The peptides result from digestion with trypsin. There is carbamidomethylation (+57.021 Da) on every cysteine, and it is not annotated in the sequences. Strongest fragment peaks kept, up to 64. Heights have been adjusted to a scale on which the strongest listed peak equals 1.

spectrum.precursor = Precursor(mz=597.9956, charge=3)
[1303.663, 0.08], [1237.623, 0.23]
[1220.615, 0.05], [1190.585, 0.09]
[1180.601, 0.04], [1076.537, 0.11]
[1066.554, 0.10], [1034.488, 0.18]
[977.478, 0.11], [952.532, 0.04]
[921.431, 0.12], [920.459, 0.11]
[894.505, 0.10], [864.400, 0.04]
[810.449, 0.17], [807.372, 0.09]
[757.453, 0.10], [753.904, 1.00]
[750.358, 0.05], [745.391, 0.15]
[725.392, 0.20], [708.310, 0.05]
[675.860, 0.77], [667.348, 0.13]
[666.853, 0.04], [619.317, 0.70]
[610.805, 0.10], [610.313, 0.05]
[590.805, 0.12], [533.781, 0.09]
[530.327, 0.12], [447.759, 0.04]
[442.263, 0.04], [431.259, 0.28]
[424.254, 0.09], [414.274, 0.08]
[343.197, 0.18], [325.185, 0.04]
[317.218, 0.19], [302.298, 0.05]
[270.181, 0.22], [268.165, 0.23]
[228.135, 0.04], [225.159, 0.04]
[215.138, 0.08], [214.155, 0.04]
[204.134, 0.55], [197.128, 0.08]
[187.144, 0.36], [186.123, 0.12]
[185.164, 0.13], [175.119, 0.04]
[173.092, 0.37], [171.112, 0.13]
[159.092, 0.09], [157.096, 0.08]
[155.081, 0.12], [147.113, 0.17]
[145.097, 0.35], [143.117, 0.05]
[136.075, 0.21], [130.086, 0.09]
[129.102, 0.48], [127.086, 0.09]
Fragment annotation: 147.113 is y1 +K, 204.134 is y2 +G, 317.218 is y3 +I, 431.259 is y4 +N, 530.327 is y5 +V, 757.453 is y7 +NL, 894.505 is y8 +H, 447.759 is y8++, 1066.554 is y10 +GD, 533.781 is y10++, 1180.601 is y11 +N, 590.805 is y11++, 1237.623 is y12 +G, 619.317 is y12++, 675.860 is y13++ +I, 725.392 is y14++ +V, 753.904 is y15++ +G, 810.449 is y16++ +I, 173.092 is b2 +AT, 343.197 is b4 +IG, 442.263 is b5 +V, 129.102 is y1-H2O, 130.086 is y1-NH3, 186.123 is y2-H2O, 1220.615 is y12-NH3, 610.313 is y12-H2O++, 610.805 is y12-NH3++, 666.853 is y13-H2O++, 667.348 is y13-NH3++, 745.391 is y15-NH3++, 155.081 is b2-H2O, 268.165 is b3-H2O, 325.185 is b4-H2O, 424.254 is b5-H2O, 145.097 is a2, 143.117 is int(IG-CO), 157.096 is int(GV), 171.112 is int(IG), 187.144 is int(TI-CO), 197.128 is int(TI-H2O), 215.138 is int(TI), 228.135 is int(NL), 270.181 is int(IGV)
Candidate peptides:
* ATIGVIGNGDHNLVNIGK (almost certain, 99%)
Theoretical neutral mass: 1790.9639 Da
Mass error: +0.6 ppm
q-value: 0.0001
Observed mass: 1790.965 Da
Order not fixed by the main ion series: A1-T2, G9-D10, N12-L13